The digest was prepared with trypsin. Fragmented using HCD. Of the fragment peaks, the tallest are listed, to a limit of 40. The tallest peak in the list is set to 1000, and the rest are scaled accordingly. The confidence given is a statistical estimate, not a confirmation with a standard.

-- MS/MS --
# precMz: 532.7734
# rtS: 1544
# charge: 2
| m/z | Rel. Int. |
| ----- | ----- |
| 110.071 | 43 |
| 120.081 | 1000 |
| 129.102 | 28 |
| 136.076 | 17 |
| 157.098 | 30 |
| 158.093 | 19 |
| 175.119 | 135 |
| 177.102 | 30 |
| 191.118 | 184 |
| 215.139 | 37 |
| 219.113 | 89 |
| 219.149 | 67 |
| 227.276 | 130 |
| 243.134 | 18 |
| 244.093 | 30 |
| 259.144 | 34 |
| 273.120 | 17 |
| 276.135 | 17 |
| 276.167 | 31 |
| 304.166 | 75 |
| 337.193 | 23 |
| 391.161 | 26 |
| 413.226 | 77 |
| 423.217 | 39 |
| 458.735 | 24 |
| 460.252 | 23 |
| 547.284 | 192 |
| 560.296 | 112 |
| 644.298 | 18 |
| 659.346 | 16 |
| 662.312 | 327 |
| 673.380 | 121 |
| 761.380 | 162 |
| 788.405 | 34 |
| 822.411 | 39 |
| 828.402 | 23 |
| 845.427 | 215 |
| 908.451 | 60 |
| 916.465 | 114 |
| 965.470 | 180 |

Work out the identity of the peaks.
y1 +R = 175.12; y4 +AVD = 460.25; y5 +S = 547.28; y6 +D = 662.31; y7 +V = 761.38; y8 +F = 908.45; y9 +G = 965.47; b2 +VG = 157.10; b3 +F = 304.17; y1-17 = 158.09; y2-17 = 273.12; y6-18 = 644.30; a2 = 129.10; immonium F = 120.08

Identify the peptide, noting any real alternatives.
1. VGFVDSAVDR (confident)
Probable second peptide in the scan: FAGDLFHTR/2 at m/z 532.27, with b2 = 219.11; b3 = 276.14; y2 = 276.17; b4 = 391.16; y3 = 413.23; y4 = 560.30; y5 = 673.38; y6 = 788.41; y7 = 845.43; y8 = 916.47